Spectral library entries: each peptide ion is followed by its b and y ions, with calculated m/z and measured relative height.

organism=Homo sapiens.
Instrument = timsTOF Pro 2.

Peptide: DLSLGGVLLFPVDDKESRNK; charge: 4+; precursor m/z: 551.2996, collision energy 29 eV
```
504.289,0.200 = y4
594.304,1.000 = y10++
642.346,0.443 = b7
667.839,0.679 = y11++
724.381,0.729 = y12++
755.430,0.493 = b8
761.426,0.450 = y6
780.923,0.214 = y13++
785.430,0.322 = b15++
868.514,0.457 = b9
876.453,0.564 = y7
991.480,0.814 = y8
1090.549,0.743 = y9
```

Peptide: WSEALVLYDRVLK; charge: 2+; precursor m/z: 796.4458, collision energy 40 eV
```
260.197,0.710 = y2
403.161,0.641 = b3
474.198,1.000 = b4
515.366,0.153 = y4
587.282,0.344 = b5
630.393,0.794 = y5
793.457,0.649 = y6
906.541,0.908 = y7
1005.609,0.702 = y8
1118.693,0.557 = y9
1189.730,0.618 = y10
1233.626,0.489 = b10
```

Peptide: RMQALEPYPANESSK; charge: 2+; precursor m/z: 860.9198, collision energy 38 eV
```
321.177,0.375 = y3
600.329,0.688 = b5
729.371,0.500 = b6
732.352,0.656 = y7
989.487,0.281 = b8
992.468,1.000 = y9
1271.620,0.320 = b11
1487.695,0.477 = b13
```

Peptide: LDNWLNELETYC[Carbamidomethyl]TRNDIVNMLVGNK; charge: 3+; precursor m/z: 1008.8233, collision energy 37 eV
```
343.161,0.773 = b3
417.246,0.258 = y4
529.241,0.681 = b4
642.325,0.485 = b5
661.370,0.196 = y6
686.872,0.957 = y12++
737.396,0.411 = y13++
775.413,0.583 = y7
817.411,0.607 = y14++
874.482,0.350 = y8
885.410,0.448 = b7
898.943,0.632 = y15++
949.467,0.564 = y16++
998.494,0.362 = b8
1013.988,0.497 = y17++
1019.452,0.810 = b16++
1070.530,0.528 = y18++
1102.593,0.681 = y10
1127.537,0.405 = b9
1192.073,1.000 = y20++
1216.635,0.264 = y11
1248.615,0.086 = y21++
1304.612,0.773 = b21++
1341.654,0.626 = y22++
1354.146,0.472 = b22++
1398.676,0.595 = y23++
```

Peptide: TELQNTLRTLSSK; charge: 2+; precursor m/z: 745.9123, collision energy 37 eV
```
234.145,0.592 = y2
321.177,0.482 = y3
344.182,0.508 = b3
472.240,0.560 = b4
535.309,0.304 = y5
687.331,0.749 = b6
691.410,0.419 = y6
800.415,0.592 = b7
804.494,0.361 = y7
905.541,0.487 = y8
956.516,0.120 = b8
1019.584,1.000 = y9
1147.643,0.330 = y10
1170.648,0.440 = b10
1257.680,0.555 = b11
1260.727,0.482 = y11
1344.712,0.523 = b12
```

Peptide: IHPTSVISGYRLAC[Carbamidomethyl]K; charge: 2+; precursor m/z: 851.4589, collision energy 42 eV
```
251.150,1.000 = b2
307.143,0.103 = y2
348.203,0.263 = b3
449.251,0.269 = b4
491.265,0.161 = y4
536.283,0.156 = b5
635.351,0.432 = b6
647.366,0.145 = y5
748.435,0.233 = b7
810.429,0.108 = y6
835.467,0.254 = b8
867.451,0.348 = y7
892.489,0.051 = b9
954.483,0.202 = y8
1055.552,0.126 = b10
1067.567,0.299 = y9
1166.635,0.212 = y10
1211.653,0.133 = b11
1253.667,0.082 = y11
1324.737,0.153 = b12
1354.715,0.189 = y12
1395.774,0.080 = b13
1451.767,0.584 = y13
1555.805,0.015 = b14
```

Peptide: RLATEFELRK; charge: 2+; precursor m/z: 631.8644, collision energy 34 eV
```
416.298,0.707 = y3
571.320,1.000 = b5
692.409,0.635 = y5
847.431,0.587 = b7
960.515,0.556 = b8
993.536,0.556 = y8
1106.620,0.325 = y9
```

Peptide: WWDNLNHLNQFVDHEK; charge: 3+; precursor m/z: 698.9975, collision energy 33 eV
```
276.155,0.364 = y2
373.166,0.534 = b2
413.214,0.382 = y3
451.722,0.399 = y7++
483.714,0.435 = b7++
488.193,0.290 = b3
508.743,0.438 = y8++
528.241,0.435 = y4
540.257,0.410 = b8++
627.310,0.071 = y5
633.815,0.329 = y10++
690.836,0.382 = y11++
715.320,0.120 = b5
747.378,0.265 = y12++
774.378,0.346 = y6
784.376,0.427 = b12++
804.400,0.792 = y13++
861.913,0.403 = y14++
902.437,0.318 = y7
954.953,1.000 = y15++
966.422,0.364 = b7
974.940,0.258 = b15++
1016.480,0.424 = y8
1129.564,0.565 = y9
1266.623,0.286 = y10
```

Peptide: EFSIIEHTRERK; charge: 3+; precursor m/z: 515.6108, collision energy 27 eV
```
364.150,0.421 = b3
413.736,0.114 = y6++
478.257,0.404 = y7++
534.799,0.878 = y8++
591.341,0.357 = y9++
634.857,1.000 = y10++
699.860,0.268 = b11++
708.391,0.518 = y11++
```

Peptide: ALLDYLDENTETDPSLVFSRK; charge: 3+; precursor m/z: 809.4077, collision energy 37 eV
```
298.213,0.138 = b3
413.239,0.779 = b4
467.279,0.738 = y8++
537.314,0.248 = y4
575.317,0.862 = y10++
576.303,0.772 = b5
636.383,0.365 = y5
639.838,0.965 = y11++
689.387,0.214 = b6
690.362,0.952 = y12++
804.414,0.414 = b7
811.905,0.759 = y14++
836.499,0.365 = y7
869.418,0.476 = y15++
925.960,0.979 = y16++
933.456,0.655 = b8
933.552,0.848 = y8
1007.492,0.766 = y17++
1048.579,0.704 = y9
1065.005,0.338 = y18++
1121.547,1.000 = y19++
1148.547,0.469 = b10
1149.626,0.214 = y10
1378.637,0.262 = b12
```

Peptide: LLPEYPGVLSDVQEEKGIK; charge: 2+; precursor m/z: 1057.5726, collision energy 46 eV
```
445.313,0.523 = y4
616.334,0.341 = b5
703.398,0.614 = y6
713.387,0.599 = b6
930.525,0.561 = y8
1045.552,0.212 = y9
1132.584,0.576 = y10
1245.668,1.000 = y11
1401.758,0.477 = y13
1498.811,0.447 = y14
```

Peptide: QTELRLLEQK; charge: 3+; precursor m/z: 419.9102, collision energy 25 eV
```
275.171,0.586 = y2
393.745,0.753 = y6++
404.214,0.481 = y3
450.287,0.710 = y7++
492.280,0.895 = b8++
514.809,0.821 = y8++
517.298,1.000 = y4
556.309,0.734 = b9++
565.332,0.401 = y9++
628.341,0.259 = b5
630.382,0.593 = y5
741.425,0.494 = b6
786.483,0.370 = y6
854.509,0.463 = b7
899.567,0.333 = y7
983.552,0.512 = b8
```

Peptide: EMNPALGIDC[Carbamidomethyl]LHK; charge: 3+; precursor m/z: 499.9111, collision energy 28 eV
```
284.172,0.481 = y2
375.133,0.306 = b3
397.256,0.366 = y3
421.713,0.093 = y7++
472.186,0.102 = b4
478.255,0.389 = y8++
513.774,0.329 = y9++
543.223,0.417 = b5
557.286,0.398 = y4
562.300,1.000 = y10++
619.322,0.481 = y11++
672.313,0.629 = y5
713.329,0.319 = b7
785.397,0.324 = y6
826.413,0.269 = b8
842.419,0.944 = y7
941.440,0.310 = b9
955.503,0.977 = y8
1026.540,0.639 = y9
1101.470,0.338 = b10
1123.593,0.218 = y10
```

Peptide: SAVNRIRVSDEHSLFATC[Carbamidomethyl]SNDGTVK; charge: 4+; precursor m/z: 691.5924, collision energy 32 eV
```
246.181,0.609 = y2
492.291,0.066 = b9++
549.804,0.834 = b10++
682.855,0.781 = b12++
720.352,0.530 = y7
782.913,0.788 = b14++
880.383,0.603 = y8
891.966,1.000 = b16++
1052.468,0.623 = y10
1364.703,0.172 = b12
```